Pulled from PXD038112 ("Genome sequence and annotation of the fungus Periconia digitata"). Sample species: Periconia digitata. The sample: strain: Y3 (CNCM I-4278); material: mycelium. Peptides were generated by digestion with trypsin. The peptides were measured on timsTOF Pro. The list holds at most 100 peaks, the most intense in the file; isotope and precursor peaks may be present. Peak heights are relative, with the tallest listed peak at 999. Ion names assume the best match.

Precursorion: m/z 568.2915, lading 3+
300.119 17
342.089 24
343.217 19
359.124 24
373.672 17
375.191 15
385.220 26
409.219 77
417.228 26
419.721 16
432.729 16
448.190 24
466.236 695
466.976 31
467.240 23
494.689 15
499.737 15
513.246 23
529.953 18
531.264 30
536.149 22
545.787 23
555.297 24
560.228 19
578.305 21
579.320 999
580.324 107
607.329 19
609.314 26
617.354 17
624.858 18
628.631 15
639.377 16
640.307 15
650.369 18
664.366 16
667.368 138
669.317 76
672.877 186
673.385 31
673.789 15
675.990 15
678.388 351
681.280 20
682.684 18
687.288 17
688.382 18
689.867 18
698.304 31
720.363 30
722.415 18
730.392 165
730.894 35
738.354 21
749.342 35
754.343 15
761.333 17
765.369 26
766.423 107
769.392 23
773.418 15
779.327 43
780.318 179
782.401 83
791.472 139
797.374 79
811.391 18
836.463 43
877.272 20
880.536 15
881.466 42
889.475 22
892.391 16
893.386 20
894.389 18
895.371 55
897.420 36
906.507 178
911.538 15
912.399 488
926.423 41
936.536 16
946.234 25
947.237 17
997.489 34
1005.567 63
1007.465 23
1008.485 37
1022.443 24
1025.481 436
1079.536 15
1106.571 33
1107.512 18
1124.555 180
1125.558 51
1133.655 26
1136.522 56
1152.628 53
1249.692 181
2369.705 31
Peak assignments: 409.22 = y3, 466.24 = y4, 579.32 = y5, 678.39 = y6, 791.47 = y7, 906.51 = y8, 1005.57 = y9, 1133.66 = y10, 672.88 = y12 2+, 730.39 = y13 2+, 529.95 = y14 3+, 698.30 = b6, 797.37 = b7, 912.40 = b8, 1025.48 = b9, 513.25 = b9 2+, 1124.56 = b10, 889.48 = y8-NH3, 664.37 = y12-NH3 2+, 342.09 = b3-NH3, 681.28 = b6-NH3, 895.37 = b8-NH3, 448.19 = b8-NH3 2+, 1007.47 = b9-H2O, 1107.51 = b10-NH3, 997.49 = a9, 667.37 = internal PNKVDL, 467.24 = y4 isotope, 580.32 = y5 isotope, 673.39 = y12 2+ isotope, 730.89 = y13 2+ isotope, 1125.56 = b10 isotope
Peptide matches:
1) DQDPNKVDLVIGAYR (0.99)
Formula: C74H119N21O25; Error: -9.3 ppm; Share of listed intensity explained: 70%; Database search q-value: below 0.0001; Source protein: Aspartate aminotransferase (PDIGIT_LOCUS10634, A0A9W4XXC9); Position in protein: 64-78; Taxon: Periconia digitata; Measured neutral mass: 1701.853 Da; Order taken from the database: P4-N5, A13-R15